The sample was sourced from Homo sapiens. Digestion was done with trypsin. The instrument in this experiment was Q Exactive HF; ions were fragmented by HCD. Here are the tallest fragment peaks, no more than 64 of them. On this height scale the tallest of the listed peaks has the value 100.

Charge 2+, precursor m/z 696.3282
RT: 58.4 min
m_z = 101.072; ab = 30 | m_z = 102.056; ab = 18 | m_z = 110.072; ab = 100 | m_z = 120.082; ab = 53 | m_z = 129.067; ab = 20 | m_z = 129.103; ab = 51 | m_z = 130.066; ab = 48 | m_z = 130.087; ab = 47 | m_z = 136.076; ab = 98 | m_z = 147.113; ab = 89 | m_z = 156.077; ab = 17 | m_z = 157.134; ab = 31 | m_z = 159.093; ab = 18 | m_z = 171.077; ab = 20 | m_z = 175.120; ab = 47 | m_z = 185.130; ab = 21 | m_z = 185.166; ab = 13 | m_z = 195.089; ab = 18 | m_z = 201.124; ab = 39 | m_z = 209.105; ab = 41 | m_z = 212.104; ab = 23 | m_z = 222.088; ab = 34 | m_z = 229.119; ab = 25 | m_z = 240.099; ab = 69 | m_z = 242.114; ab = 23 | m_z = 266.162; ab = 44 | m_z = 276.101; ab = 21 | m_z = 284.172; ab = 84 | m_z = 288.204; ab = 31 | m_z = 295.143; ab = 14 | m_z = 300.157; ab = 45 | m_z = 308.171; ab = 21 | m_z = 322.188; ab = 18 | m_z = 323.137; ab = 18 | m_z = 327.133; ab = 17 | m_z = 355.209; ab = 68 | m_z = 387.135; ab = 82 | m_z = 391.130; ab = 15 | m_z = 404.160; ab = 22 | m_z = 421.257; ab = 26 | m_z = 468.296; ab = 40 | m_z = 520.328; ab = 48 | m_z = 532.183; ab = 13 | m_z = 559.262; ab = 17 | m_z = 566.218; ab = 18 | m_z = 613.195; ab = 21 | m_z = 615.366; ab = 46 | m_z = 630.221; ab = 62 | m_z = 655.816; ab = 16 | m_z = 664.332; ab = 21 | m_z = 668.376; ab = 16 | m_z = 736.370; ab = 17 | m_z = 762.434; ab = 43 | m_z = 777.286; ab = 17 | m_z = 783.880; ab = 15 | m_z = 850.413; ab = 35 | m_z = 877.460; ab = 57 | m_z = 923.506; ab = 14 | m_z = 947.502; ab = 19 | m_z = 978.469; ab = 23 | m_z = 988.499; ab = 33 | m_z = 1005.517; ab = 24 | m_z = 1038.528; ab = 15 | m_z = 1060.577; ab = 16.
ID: [Gln->pyro-Glu]-QQM[Oxidation]QDFFLAHK (99%)
Monoisotopic mass: 1390.6340 Da
Bonds covered: 9 of 10
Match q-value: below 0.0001
From protein: Serrate RNA effector molecule homolog (SRRT, Q9BXP5)
Protein positions: 182-192
Neutral mass: 1390.642 Da
Order taken from the database: Q1-Q2
Ions assigned: imm. Q 101.072; imm. H 110.072; imm. F 120.082; y1-H2O 129.103; y1-NH3 130.087; y1 147.113; internal-LA-CO 157.134; internal-LA 185.130; internal-AH 209.105; a2 212.104; b2-H2O 222.088; b2 240.099; y2-H2O 266.162; internal-QM[Oxidation] 276.101; y2 284.172; internal-FF 295.143; internal-LAH 322.188; b3-CH4SO 323.137; y3 355.209; b3 387.135; internal-M[Oxidation]QD 391.130; internal-QM[Oxidation]Q 404.160; y4 468.296; b5-CH4SO 566.218; b5-NH3 613.195; y5 615.366; b5 630.221; parent-CH4SO 2+ 664.332; y6 762.434; b6 777.286; y7 877.460; y8-NH3 988.499; y8 1005.517